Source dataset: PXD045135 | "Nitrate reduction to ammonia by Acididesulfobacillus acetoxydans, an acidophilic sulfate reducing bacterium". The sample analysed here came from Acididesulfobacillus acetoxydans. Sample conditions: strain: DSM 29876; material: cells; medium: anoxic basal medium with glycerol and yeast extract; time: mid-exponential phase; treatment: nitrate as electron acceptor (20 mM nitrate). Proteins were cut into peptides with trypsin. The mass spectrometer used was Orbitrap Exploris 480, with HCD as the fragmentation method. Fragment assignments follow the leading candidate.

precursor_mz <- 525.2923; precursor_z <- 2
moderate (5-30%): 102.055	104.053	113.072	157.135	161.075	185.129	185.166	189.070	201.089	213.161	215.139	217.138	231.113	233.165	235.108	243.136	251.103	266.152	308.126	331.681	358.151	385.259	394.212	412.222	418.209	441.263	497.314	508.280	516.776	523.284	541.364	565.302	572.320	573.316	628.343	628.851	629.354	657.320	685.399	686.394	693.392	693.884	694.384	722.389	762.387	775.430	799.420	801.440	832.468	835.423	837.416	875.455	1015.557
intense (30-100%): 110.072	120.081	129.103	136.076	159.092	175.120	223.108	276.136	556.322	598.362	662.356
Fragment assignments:
y1 +R: 175.12
y5: 693.39
b2 +AE: 201.09
b6: 762.39
b7 +L: 875.46
y6-NH3: 832.47
p-NH3++: 516.78
E immonium: 102.06
Y immonium: 136.08
Possible peptides:
- AERLEYLR [low]
Measured neutral mass: 1048.570 Da